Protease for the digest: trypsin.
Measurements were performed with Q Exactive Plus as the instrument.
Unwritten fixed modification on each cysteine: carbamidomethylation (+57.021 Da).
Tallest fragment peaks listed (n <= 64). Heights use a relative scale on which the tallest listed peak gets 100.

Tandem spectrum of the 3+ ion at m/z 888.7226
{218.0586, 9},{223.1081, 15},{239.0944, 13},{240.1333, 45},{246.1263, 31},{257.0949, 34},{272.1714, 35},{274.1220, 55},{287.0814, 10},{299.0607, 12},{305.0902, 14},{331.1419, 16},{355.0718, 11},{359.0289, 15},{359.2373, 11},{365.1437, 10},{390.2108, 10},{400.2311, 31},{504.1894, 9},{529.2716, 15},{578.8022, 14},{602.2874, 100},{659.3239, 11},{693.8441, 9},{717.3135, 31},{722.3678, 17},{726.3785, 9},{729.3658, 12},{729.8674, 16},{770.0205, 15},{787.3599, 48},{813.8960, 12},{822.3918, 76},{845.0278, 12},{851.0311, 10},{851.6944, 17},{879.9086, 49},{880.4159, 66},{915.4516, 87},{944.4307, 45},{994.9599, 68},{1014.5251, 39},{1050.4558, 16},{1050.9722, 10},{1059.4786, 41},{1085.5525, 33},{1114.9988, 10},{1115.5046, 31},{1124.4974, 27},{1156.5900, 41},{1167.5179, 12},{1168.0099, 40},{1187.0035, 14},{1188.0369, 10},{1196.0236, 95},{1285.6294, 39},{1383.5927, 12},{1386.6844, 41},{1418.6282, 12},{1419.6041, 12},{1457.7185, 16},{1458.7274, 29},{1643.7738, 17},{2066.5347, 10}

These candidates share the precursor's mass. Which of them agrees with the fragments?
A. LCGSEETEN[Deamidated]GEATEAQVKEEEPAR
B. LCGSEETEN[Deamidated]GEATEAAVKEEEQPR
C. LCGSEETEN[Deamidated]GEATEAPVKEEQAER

B, LCGSEETEN[Deamidated]GEATEAAVKEEEQPR.

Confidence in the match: very high
What each peak is: {"y2+": 272.1714, "y3+": 400.2311, "y4+": 529.2716, "y6+": 787.3599, "y7+": 915.4516, "y8+": 1014.5251, "y9+": 1085.5525, "y10+": 1156.5900, "y10++": 578.8022, "y11+": 1285.6294, "y12+": 1386.6844, "y12++": 693.8441, "y13+": 1457.7185, "y13++": 729.3658, "y15+": 1643.7738, "y15++": 822.3918, "y16++": 879.9086, "y17++": 944.4307, "y18++": 994.9599, "y19++": 1059.4786, "y21++": 1167.5179, "y22++": 1196.0236, "y23+++": 851.0311, "b2+": 274.1220, "b3+": 331.1419, "y15-NH3++": 813.8960, "y19-H2O++": 1050.4558, "y19-NH3++": 1050.9722, "y20-H2O++": 1114.9988, "y22-H2O++": 1187.0035, "a2+": 246.1263, "int CG": 218.0586, "int CGS-H2O": 287.0814, "int CGS": 305.0902, "y13++ isotope": 729.8674, "y16++ isotope": 880.4159}